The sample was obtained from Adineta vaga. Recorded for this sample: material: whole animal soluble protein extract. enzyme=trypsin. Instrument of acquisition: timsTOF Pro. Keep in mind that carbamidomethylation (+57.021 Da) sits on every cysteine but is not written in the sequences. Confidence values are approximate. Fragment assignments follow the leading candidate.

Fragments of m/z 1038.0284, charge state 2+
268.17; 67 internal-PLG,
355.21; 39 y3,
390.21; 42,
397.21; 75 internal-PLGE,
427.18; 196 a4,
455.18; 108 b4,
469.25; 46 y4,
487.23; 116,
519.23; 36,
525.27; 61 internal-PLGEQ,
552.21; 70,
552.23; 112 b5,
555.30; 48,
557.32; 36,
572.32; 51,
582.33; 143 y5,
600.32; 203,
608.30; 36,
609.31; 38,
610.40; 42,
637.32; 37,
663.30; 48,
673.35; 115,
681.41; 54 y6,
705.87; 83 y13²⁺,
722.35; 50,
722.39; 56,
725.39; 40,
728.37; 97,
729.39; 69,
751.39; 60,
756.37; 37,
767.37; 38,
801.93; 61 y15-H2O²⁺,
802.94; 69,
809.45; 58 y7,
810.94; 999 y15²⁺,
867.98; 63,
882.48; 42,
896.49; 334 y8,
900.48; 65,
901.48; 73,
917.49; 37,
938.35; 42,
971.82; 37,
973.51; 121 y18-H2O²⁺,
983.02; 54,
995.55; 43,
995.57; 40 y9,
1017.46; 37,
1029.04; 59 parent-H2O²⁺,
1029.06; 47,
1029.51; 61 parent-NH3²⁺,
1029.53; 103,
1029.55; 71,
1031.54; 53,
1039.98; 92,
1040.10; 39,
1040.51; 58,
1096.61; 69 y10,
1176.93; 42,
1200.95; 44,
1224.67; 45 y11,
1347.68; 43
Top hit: (-17.03)-QDDIPLGEQTVSQVLNHAK
Match confidence: 0.99
Order taken from the database: Q1-I4, G7-E8, H17-K19